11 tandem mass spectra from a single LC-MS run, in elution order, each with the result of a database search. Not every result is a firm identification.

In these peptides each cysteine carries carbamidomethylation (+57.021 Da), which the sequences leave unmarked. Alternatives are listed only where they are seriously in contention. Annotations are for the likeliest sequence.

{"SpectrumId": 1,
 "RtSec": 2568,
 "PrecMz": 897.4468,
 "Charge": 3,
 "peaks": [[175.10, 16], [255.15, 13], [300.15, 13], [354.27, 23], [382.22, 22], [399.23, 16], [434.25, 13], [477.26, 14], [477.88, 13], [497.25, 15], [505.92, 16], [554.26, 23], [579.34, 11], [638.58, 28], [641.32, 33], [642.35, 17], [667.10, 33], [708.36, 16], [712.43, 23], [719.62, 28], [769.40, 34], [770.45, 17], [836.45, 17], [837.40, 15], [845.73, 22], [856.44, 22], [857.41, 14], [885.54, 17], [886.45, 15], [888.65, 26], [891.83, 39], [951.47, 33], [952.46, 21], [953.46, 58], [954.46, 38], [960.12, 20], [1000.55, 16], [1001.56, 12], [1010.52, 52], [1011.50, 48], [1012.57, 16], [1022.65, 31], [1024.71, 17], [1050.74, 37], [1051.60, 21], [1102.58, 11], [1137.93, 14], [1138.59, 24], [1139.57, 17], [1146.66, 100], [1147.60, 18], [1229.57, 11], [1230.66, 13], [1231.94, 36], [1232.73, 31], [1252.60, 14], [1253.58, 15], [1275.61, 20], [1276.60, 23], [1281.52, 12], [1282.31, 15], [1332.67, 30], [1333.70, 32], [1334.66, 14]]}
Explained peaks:
y1: 175.10
y4: 579.34
y5: 708.36
y6: 836.45
y7: 951.47
y8: 1050.74
y10: 1275.61
y10 2+: 638.58
y11: 1332.67
y11 2+: 667.10
y14 2+: 845.73
y21 2+: 1231.94
y22 2+: 1281.52
b4: 399.23
b8: 885.54
b9: 1000.55
b11: 1229.57
b4-NH3: 382.22
y7 iso1: 952.46
b9 iso1: 1001.56
y8 iso1: 1051.60
Candidate: KVGNPFELDTQQGPQVDKEQFER isolated at M+1
How sure: very weak, 35%
Other candidates: KVGNPFELDTQQGPQ[Deamidated]VDKEQFER (very weak, 20%); KVGNPFELDTQQ[Deamidated]GPQVDKEQFER (very weak, 15%); KVGNPFELDTQ[Deamidated]QGPQVDKEQFER (very weak, 5%)
Precursor neutral mass: 2689.319 Da (M+1 peak)

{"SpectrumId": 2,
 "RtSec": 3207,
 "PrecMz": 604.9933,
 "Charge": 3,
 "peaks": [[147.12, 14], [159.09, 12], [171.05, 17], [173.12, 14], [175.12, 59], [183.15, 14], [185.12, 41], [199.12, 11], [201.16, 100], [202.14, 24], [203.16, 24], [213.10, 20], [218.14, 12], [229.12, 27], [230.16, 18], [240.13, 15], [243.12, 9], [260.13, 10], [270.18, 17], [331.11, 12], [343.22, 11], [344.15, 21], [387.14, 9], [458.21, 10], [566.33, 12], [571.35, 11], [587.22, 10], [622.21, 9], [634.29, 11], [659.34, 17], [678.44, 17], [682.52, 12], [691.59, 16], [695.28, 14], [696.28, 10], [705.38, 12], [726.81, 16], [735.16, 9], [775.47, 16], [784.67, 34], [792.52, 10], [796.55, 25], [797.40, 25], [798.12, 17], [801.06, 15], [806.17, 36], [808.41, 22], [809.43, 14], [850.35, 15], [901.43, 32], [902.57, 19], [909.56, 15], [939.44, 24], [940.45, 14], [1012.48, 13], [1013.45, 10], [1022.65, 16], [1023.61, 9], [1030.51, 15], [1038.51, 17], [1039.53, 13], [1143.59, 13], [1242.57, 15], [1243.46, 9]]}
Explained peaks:
y1: 147.12
y2: 218.14
y3: 331.11
y6: 659.34
y7: 796.55
y8: 909.56
y9: 1022.65
y12 2+: 691.59
y13 2+: 726.81
y15 2+: 806.17
b3: 260.13
b7: 634.29
y2-NH3: 201.16
b2-H2O: 185.12
b4-H2O: 343.22
a2: 175.12
y9 iso1: 1023.61
Candidate: AMGTADSR[Deamidated]LLHSLQIAK
How sure: strong, 90%
Intensity explained: 36%
Precursor neutral mass: 1811.958 Da

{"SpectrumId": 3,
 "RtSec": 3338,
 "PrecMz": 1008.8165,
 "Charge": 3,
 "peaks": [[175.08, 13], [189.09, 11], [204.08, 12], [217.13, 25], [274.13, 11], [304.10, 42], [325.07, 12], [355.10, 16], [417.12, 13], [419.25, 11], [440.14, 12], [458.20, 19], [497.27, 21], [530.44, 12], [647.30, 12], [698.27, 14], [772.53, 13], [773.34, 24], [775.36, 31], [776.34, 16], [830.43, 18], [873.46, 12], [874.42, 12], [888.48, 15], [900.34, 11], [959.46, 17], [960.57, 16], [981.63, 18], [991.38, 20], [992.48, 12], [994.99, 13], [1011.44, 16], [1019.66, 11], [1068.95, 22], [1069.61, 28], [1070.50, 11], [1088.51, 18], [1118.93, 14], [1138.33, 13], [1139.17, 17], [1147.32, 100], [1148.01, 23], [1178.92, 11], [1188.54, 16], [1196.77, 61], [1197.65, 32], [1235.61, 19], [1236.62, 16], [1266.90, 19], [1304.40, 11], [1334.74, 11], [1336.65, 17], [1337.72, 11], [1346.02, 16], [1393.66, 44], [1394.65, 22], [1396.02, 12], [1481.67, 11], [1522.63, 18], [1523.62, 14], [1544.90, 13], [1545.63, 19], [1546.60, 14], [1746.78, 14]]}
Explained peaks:
y1: 175.08
y2: 304.10
y3: 419.25
y5: 647.30
y6: 775.36
y7: 888.48
y8: 959.46
y9: 1088.51
y10: 1235.61
y11: 1336.65
y12: 1393.66
y13: 1522.63
y14 2+: 830.43
y15: 1746.78
y17 2+: 1019.66
y19 2+: 1118.93
y20 2+: 1147.32
y21 2+: 1196.77
b2: 217.13
b5-H2O: 458.20
a2: 189.09
y18 2+ or b20 2+: 1068.95
y6 iso1: 776.34
y10 iso1: 1236.62
y11 iso1: 1337.72
y12 iso1: 1394.65
y13 iso1: 1523.62
Candidate: SETGTRVGVVQYSHEGTFEAIQLDDER isolated at M+1
How sure: strong, 95%
Intensity explained: 53%
Precursor neutral mass: 3023.428 Da (M+1 peak)

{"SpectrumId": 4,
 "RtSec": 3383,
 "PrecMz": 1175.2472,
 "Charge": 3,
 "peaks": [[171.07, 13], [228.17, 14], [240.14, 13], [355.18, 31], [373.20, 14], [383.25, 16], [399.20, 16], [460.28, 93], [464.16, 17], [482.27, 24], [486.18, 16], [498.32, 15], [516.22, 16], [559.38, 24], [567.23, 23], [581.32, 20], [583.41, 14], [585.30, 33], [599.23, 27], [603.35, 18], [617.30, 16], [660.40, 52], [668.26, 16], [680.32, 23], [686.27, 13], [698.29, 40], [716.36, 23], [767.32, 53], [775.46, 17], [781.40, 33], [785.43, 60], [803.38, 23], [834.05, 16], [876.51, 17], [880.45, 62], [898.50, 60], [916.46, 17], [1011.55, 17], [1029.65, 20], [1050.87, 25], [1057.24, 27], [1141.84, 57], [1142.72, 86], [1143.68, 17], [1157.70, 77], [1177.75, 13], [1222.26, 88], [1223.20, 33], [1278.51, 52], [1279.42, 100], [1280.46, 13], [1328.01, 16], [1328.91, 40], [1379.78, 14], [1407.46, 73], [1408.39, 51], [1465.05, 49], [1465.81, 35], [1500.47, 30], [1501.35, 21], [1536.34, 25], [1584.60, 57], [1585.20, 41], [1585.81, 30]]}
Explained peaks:
y14 2+: 785.43
y15 2+: 834.05
y20 2+: 1141.84
y21 2+: 1222.26
y22 2+: 1278.51
y23 2+: 1328.01
y25 2+: 1407.46
y26 2+: 1465.05
y27 2+: 1500.47
y29 2+: 1584.60
b2: 171.07
b3: 228.17
y5-NH3: 583.41
Candidate: VAGEPAADGTVLCPCCQAPTRPQALSTN[Deamidated]LQLAR
How sure: very weak, 30%
Other candidates: VAGEPAADGTVLCPCCQAPTRPQALSTNLQ[Deamidated]LAR (very weak, 30%); VAGEPAADGTVLCPCCQAPTRPQ[Deamidated]ALSTNLQLAR (very weak, 20%)
Positional isomers that this scan does not fully resolve.
Precursor neutral mass: 3522.720 Da

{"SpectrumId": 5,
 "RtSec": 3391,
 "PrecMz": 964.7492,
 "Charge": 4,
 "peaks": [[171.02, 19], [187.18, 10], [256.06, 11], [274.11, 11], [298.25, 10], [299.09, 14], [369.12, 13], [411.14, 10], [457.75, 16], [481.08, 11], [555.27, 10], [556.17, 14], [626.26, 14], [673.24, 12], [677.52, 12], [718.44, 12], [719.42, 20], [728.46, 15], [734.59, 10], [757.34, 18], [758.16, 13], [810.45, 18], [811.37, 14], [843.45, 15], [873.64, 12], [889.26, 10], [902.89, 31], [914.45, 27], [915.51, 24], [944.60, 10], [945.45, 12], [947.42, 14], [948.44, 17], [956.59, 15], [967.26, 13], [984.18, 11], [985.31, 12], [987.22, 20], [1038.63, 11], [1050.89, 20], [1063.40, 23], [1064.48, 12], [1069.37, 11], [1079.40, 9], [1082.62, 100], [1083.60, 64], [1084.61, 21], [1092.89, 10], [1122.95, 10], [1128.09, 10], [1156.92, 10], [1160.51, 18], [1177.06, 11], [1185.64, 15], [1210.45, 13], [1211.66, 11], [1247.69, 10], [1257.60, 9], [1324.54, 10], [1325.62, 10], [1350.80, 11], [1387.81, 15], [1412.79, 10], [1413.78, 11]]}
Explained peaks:
y6: 718.44
y8: 914.45
y8 2+: 457.75
y9: 985.31
y10: 1082.62
y13: 1412.79
b2: 256.06
b5: 626.26
b6: 757.34
b9: 1079.40
b12: 1350.80
b15 2+: 810.45
b17 2+: 902.89
b20 2+: 1050.89
b21 3+: 734.59
y10 iso1: 1083.60
y13 iso1: 1413.78
Candidate: RVEIQMPKPAEAPTAPSPAQTLENSEPAPVSQLQSR isolated at M+1
How sure: moderate, 80%
Precursor neutral mass: 3854.968 Da (M+1 peak)

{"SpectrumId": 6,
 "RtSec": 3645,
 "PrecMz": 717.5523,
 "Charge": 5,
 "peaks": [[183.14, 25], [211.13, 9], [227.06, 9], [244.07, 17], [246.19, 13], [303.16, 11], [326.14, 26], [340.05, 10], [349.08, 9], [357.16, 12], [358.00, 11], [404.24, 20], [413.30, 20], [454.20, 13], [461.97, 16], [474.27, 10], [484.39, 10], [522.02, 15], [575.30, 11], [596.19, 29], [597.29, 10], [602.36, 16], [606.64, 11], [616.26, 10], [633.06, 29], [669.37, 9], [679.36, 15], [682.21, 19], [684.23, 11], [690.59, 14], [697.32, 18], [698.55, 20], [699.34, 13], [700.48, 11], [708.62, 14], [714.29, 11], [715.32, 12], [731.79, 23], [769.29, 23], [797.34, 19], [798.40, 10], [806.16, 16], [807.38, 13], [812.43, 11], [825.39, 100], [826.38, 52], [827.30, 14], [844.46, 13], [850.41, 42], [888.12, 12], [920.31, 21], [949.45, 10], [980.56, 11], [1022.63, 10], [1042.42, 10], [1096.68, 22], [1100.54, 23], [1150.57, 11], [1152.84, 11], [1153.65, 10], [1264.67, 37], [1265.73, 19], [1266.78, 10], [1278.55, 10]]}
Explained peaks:
y2: 246.19
y5: 474.27
y6: 602.36
y7: 715.32
y9 2+: 484.39
y12: 1264.67
y12 2+: 633.06
y13 2+: 698.55
y20 2+: 1096.68
y23 3+: 850.41
y24 3+: 888.12
b4: 596.19
b5: 697.32
b6: 825.39
b6 2+: 413.30
b7 2+: 461.97
b9: 1150.57
b10: 1278.55
y9-H2O: 949.45
b2-NH3: 303.16
b5-H2O: 679.36
a5: 669.37
b4 iso1: 597.29
b6 iso1: 826.38
y12 iso1: 1265.73
Candidate: YRFETQPLDQISEESHNIMPSIDHIQGGNVK isolated at M+1
How sure: moderate, 75%
Other candidates: YRFETQPLDQISEESHN[Deamidated]IMPSIDHIQGGNVK (very weak, 10%)
The 1 Da shift has two readings: isotope or deamidation.
Precursor neutral mass: 3582.725 Da (M+1 peak)

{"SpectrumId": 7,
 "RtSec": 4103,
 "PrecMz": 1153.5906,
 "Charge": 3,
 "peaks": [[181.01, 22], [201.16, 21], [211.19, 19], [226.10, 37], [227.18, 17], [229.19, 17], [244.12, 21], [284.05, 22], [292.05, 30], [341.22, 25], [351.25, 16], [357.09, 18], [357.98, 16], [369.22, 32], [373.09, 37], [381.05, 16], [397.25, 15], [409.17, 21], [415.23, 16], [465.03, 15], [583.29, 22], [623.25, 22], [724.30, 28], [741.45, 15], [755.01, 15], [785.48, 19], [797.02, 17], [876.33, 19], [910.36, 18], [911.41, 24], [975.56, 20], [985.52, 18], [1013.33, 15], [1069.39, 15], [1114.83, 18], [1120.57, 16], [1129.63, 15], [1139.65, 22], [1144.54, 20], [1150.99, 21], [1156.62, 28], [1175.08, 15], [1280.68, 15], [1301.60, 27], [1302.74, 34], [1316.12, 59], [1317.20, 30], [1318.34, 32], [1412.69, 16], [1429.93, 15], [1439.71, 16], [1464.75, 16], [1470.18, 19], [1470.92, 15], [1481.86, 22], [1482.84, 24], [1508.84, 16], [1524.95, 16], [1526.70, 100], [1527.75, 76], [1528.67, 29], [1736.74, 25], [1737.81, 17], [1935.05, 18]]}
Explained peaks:
y5: 623.25
y6: 724.30
y8: 910.36
y11: 1301.60
y30 3+: 1129.63
b4: 369.22
b9: 911.41
y2-H2O: 292.05
y12-H2O: 1412.69
b4-H2O: 351.25
b7 2+ or a4: 341.22
y23-H2O 2+ or y23-NH3 2+: 1316.12
Candidate: APTVKPSETRVRAEPTPLPQ[Deamidated]FPFADTPDTYK isolated at M+1
How sure: very weak, 30%
Other candidates: APTVKPSETRVRAEPTPLPQFPFADTPDTYK isolated at M+2 (very weak, 30%)
The 1 Da shift has two readings: isotope or deamidation.
Precursor neutral mass: 3457.750 Da (M+1 peak)

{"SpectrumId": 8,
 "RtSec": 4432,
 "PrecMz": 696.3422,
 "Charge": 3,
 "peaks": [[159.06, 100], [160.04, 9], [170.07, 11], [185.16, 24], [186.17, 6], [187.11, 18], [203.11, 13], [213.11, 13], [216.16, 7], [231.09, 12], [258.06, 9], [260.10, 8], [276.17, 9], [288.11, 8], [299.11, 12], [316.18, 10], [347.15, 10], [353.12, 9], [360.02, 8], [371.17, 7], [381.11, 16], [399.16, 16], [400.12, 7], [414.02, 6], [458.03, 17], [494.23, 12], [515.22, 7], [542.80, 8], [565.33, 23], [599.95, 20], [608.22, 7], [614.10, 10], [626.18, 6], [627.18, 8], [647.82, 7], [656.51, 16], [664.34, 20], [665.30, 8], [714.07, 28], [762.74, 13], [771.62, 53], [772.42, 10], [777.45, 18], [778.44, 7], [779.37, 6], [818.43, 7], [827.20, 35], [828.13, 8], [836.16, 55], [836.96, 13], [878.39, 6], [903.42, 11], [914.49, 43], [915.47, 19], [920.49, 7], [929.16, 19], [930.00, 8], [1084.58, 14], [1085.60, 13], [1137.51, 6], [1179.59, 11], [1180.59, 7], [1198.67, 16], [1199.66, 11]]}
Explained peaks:
y2: 276.17
y3: 347.15
y4: 494.23
y5: 565.33
y6: 664.34
y7: 777.45
y8: 914.49
y8 2+: 458.03
y10: 1084.58
y10 2+: 542.80
y11: 1198.67
y11 2+: 599.95
y12 2+: 656.51
y13 2+: 714.07
y14 2+: 771.62
y15 2+: 836.16
y16 2+: 929.16
b2: 231.09
y2-H2O: 258.06
y15-H2O 2+: 827.20
b2-H2O: 213.11
b3-H2O: 399.16
a2: 203.11
imm W: 159.06
y6 iso1: 665.30
y7 iso1: 778.44
y8 iso1: 915.47
y11 iso1: 1199.66
Candidate: ETWEDDLNGIHIVAFAEK
How sure: very strong, 99%
Intensity explained: 65%
Precursor neutral mass: 2086.005 Da

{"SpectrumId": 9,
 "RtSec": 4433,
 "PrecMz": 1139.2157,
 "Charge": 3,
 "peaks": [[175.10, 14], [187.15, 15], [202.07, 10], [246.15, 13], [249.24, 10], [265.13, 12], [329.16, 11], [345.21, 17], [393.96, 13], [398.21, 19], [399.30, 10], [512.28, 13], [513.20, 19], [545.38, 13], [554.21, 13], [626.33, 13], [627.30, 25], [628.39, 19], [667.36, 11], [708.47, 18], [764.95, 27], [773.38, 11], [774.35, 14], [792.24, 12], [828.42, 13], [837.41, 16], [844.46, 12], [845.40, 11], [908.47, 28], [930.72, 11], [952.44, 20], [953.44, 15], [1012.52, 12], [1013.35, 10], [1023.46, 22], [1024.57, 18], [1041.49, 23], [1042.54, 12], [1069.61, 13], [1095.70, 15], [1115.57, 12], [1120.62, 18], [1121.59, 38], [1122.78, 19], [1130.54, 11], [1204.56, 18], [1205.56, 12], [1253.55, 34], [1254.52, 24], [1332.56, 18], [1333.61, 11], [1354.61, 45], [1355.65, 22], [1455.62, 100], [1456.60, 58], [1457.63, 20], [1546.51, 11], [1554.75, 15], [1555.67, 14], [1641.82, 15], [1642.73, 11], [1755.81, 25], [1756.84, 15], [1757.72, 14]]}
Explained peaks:
y1: 175.10
y2: 246.15
y3: 345.21
y5: 545.38
y6: 708.47
y7: 837.41
y8: 908.47
y9: 1023.46
y11: 1253.55
y11 2+: 627.30
y12: 1354.61
y13: 1455.62
y14: 1554.75
y16: 1755.81
b2: 265.13
b9: 1041.49
b10: 1204.56
b11: 1332.56
b13 2+: 774.35
y10-NH3: 1121.59
a4: 513.20
y9 2+ or b9-H2O 2+: 512.28
b20-NH3 2+ or b20-H2O 2+: 1130.54
y15 or b14-H2O: 1641.82
y9 iso1: 1024.57
b9 iso1: 1042.54
y10-NH3 iso1: 1122.78
b10 iso1: 1205.56
y11 iso1: 1254.52
b11 iso1: 1333.61
y12 iso1: 1355.65
y13 iso1: 1456.60
y14 iso1: 1555.67
y16 iso1: 1756.84
Candidate: YTFESDKGLYQLTINSVTTDDDAEYTVVAR isolated at M+1
How sure: moderate, 80%
Other candidates: YTFESDKGLYQ[Deamidated]LTINSVTTDDDAEYTVVAR (very weak, 10%)
Precursor neutral mass: 3414.625 Da (M+1 peak)

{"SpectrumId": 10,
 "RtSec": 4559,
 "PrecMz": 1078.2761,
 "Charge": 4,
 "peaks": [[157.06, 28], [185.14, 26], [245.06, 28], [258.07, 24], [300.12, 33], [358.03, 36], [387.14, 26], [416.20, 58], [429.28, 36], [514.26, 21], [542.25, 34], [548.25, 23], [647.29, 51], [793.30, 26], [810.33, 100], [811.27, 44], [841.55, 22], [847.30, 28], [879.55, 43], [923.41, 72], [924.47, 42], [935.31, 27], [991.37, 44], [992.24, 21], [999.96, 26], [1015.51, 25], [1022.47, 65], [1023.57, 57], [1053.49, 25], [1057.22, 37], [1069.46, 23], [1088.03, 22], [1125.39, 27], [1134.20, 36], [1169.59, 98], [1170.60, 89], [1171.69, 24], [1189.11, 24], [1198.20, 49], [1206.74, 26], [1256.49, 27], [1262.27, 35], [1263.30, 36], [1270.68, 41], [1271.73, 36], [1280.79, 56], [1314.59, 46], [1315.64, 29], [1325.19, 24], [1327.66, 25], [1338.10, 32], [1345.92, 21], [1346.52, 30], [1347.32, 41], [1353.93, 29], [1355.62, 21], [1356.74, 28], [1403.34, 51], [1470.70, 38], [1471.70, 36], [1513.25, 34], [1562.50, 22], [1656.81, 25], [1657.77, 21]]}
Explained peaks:
y5: 647.29
y6: 810.33
y7: 923.41
y8: 1022.47
y9: 1169.59
y11: 1355.62
y12: 1470.70
y14: 1656.81
b17 2+: 999.96
b21 2+: 1206.74
b22 2+: 1270.68
y3-H2O: 387.14
y6-NH3: 793.30
b8-NH3: 991.37
y2-H2O or y4-H2O 2+: 258.07
y6 iso1: 811.27
y7 iso1: 924.47
b8-NH3 iso1: 992.24
y9 iso1: 1170.60
y12 iso1: 1471.70
y14 iso1: 1657.77
Candidate: QTITFQECVHDDSRPALPSTQQLSVDSVFVLYNQEEK isolated at M+1
How sure: strong, 85%
Intensity explained: 40%
Precursor neutral mass: 4309.075 Da (M+1 peak)

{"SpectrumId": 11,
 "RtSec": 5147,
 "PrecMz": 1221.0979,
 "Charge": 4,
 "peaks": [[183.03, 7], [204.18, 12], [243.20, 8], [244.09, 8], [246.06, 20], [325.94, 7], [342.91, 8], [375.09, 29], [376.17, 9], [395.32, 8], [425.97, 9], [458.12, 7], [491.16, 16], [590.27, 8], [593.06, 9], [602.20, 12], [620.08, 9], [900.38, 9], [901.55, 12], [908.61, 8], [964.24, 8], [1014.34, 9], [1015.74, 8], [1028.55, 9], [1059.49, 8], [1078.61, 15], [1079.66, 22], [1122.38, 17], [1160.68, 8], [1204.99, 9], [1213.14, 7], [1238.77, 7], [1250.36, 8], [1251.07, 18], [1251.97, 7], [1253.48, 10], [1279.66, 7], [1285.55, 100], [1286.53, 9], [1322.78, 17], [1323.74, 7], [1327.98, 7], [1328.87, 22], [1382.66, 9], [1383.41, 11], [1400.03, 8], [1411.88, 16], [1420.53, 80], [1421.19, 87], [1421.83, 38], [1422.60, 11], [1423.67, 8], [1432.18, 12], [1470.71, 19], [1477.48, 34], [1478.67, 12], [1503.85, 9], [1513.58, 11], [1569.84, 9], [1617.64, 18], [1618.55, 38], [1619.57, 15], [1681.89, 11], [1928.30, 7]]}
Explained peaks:
y7: 908.61
y11: 1411.88
y20 2+: 1251.07
y23 2+: 1421.19
y24 2+: 1477.48
y27 2+: 1617.64
y32 3+: 1285.55
y34 3+: 1382.66
b2: 246.06
b3: 375.09
b8: 1028.55
y25-H2O 2+: 1503.85
b3 iso1: 376.17
Candidate: MNEVDFYEPFMDEPIAIPNKPYTEEELVEFVKEHQ[Deamidated]RPTLR
How sure: weak, 40%
Other candidates: MNEVDFYEPFMDEPIAIPNKPYTEEELVEFVKEHQRPTLR isolated at M+1 (weak, 40%)
The 1 Da shift has two readings: isotope or deamidation.
Precursor neutral mass: 4880.362 Da

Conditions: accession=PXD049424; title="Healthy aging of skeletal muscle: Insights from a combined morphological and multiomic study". The sample analysed here came from Homo sapiens. Recorded for this sample: material: skeletal muscle biopsy; clinical group: healthy (no neuromuscular disorder); extract: whole tissue protein lysate, tryptic digest. Proteolytic enzyme: trypsin. Run on Orbitrap Fusion Lumos, fragmented with HCD. Fragment m/z values are accurate only to about 0.5.